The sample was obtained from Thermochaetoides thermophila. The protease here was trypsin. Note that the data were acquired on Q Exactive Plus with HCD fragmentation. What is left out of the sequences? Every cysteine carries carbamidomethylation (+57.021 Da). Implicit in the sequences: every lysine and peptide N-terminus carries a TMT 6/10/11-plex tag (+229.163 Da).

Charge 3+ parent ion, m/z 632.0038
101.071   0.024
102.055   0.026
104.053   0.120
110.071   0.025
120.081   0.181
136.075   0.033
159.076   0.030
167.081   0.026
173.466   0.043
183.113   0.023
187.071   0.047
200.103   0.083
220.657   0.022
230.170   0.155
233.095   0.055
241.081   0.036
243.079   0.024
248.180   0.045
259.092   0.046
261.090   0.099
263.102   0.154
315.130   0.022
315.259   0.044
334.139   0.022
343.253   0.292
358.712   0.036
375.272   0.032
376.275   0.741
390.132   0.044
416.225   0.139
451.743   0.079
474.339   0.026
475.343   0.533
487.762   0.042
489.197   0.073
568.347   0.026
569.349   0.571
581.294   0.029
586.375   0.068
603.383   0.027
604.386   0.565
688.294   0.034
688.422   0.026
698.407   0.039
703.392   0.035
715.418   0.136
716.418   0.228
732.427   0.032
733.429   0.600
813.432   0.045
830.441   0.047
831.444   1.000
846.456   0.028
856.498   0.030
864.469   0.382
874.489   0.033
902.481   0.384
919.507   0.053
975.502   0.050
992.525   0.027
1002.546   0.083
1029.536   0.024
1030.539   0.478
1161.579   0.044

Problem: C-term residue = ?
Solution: K, lysine.

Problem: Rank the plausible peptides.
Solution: LPEFDAQMEEVK (prob. 99%)

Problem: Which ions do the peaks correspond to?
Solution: Q immonium (101.071), E immonium (102.055), M immonium (104.053), F immonium (120.081), internal DA-CO (159.076), internal DA (187.071), internal AQ (200.103), intact tag (230.170), internal ME-CO (233.095), internal EE-H2O (241.081), internal ME-H2O (243.079), internal EE (259.092), internal ME (261.090), internal FD (263.102), internal DAQ (315.130), a1+ (315.259), internal FDA (334.139), b1+ (343.253), y1+ (376.275), internal MEE (390.132), y2+ (475.343), y6-H2O++ (487.762), internal PEFD (489.197), b3+ (569.349), y3-H2O+ (586.375), y3+ (604.386), internal PEFDAQ (688.294), a4+ (688.422), b4-H2O+ (698.407), y4-H2O+ (715.418), b4+ (716.418), y4+ (733.429), b5-H2O+ (813.432), b5+ (831.444), y5-H2O+ (846.456), y5+ (864.469), a6+ (874.489), b6+ (902.481), y6-NH3+ (975.502), y6+ (992.525), a7+ (1002.546), b7+ (1030.539), b8+ (1161.579)

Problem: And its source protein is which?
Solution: Homoserine dehydrogenase (CTHT_0043810, G0S8X8, Chaetomium thermophilum), residues 269 to 280.